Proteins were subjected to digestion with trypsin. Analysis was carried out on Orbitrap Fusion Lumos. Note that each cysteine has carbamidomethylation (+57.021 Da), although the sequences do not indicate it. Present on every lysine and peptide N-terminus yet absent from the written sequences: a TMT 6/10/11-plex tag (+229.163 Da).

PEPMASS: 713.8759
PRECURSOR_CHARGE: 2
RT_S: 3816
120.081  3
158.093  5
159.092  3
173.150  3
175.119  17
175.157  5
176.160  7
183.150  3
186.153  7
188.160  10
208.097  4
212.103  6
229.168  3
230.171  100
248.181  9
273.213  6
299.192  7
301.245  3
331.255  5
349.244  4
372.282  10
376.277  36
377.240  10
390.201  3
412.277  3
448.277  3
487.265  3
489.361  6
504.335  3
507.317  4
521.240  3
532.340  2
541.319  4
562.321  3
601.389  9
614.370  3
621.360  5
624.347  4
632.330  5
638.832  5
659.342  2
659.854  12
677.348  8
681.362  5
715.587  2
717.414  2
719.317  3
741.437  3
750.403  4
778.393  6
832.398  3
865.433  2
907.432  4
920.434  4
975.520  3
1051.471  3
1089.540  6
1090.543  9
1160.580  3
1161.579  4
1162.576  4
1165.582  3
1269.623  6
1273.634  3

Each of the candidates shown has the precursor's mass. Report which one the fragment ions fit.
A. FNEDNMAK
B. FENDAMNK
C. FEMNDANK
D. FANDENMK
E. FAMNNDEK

D. Matching b and y ions: 3 for A, 4 for B, 3 for C, 11 for D and 4 for E.

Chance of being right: 99%
Identified fragments:
  230.171 intact tag
  376.277 y1
  377.240 b1
  677.348 b4
  621.360 y3
  920.434 b6
  750.403 y4
  507.317 y2
  349.244 a1
  120.081 immonium F
  448.277 b2
  562.321 b3
  1051.471 b7
  865.433 y5
  659.342 b4-H2O